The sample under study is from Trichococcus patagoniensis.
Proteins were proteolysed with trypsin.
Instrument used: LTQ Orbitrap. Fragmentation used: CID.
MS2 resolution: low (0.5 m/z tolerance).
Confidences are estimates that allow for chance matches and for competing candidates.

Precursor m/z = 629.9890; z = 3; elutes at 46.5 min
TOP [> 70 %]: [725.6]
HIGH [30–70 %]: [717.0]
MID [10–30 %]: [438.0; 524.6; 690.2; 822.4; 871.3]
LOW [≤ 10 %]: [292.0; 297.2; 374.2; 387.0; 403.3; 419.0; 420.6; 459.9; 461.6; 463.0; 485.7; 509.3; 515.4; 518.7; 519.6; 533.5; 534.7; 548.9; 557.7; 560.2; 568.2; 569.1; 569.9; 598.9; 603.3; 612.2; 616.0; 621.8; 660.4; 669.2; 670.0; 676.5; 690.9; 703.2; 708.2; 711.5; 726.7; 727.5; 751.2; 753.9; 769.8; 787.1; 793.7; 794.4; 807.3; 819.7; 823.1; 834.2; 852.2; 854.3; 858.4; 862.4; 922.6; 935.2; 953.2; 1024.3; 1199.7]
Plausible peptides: {"DHSNILGDTLAEIAYQK": "99%"}
Mods: none | Elemental formula: C82H130N22O29 | Theoretical neutral mass: 1886.9374 Da | Precursor mass error: +4.1 ppm | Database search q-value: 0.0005 | Observed mass: 1886.945 Da | Order not shown by the fragments: D1-D8, E12-I13
Marked peaks:
438.0 y(3)
509.3 y(4)
518.7 y(9)^2
524.6 b(10)-18^2
569.1 b(11)^2
690.2 b(13)^2
725.6 b(14)^2
751.2 y(6)
807.3 b(15)^2
822.4 y(7)
852.2 b(8)
871.3 b(16)^2
953.2 b(9)